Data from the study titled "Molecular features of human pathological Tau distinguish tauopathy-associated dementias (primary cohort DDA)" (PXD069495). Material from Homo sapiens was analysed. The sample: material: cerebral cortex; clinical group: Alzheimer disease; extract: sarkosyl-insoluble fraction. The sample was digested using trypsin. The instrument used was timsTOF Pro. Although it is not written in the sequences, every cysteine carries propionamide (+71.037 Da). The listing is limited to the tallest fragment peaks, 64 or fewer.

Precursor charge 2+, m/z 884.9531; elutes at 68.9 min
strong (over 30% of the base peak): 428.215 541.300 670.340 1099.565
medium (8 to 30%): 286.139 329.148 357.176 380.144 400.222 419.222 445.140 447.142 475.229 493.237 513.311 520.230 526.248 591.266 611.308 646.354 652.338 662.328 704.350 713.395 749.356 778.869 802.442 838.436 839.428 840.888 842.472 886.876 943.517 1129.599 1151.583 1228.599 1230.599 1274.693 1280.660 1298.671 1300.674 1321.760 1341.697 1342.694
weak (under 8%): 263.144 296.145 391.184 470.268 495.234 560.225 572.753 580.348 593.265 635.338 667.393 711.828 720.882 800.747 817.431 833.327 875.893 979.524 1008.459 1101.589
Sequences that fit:
1) AAGEVLEPANLLAEEKD | almost certain
Mods: none; Formula: C76H125N19O29; Calculated mass: 1767.8891 Da; Precursor mass error: +1.5 ppm; Backbone bonds with an ion: 10 of 16; Measured neutral mass: 1767.892 Da; Cleavage: one end was not made by the enzyme
Peak assignments: 286.14 (int GEV), 329.15 (b4), 357.18 (int AGEV), 391.18 (y3), 400.22 (a5), 428.22 (b5), 520.23 (y4), 541.30 (b6), 580.35 (int PANLLA), 591.27 (y5), 652.34 (b7-H2O), 670.34 (b7), 704.35 (y6), 720.88 (y13 2+), 817.43 (y7), 838.44 (b9), 1099.57 (y10), 1228.60 (y11), 1341.70 (y12), 1342.69 (y12 isotope)